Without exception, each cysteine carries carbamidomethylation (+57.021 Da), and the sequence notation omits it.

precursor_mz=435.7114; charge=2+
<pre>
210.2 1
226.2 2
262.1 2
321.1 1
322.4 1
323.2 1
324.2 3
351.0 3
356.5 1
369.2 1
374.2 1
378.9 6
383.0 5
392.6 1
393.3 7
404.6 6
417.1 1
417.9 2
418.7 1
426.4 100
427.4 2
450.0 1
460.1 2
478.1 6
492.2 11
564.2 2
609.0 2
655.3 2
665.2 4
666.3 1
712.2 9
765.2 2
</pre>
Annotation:
mz,ion
262.1,y2 +RS
393.3,y3 +M
492.2,y4 +V
712.2,y6 +GY
378.9,b4
478.1,b5 +V
765.2,b7 +MR
460.1,b5-H2O
351.0,a4
426.4,p-H2O++
Proposed peptide: GTGYVMRS
Match confidence: 99%
Chemical formula: C36H59N11O12S; Error: +2.0 ppm; Share of listed intensity explained: 77%; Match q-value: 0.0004; Protein: DNA-binding response OmpR family regulator (C8U37_10722, A0A2T5ILF3); Location: 226-233; Organism: Trichococcus patagoniensis; Order not fixed by the main ion series: G1-T2, G3-Y4

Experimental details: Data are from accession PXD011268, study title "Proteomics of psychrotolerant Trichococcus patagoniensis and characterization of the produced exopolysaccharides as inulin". Origin (species): Trichococcus patagoniensis. Sample conditions: strain: DSM 18806T; material: cells; treatment: growth at 30 °C; extract: French press lysate, in-gel tryptic digest; fraction: gel slice c. Protease for the digest: trypsin. Spectra were acquired by CID fragmentation; the instrument was LTQ Orbitrap. Expect fragment mass errors of up to 0.5 m/z.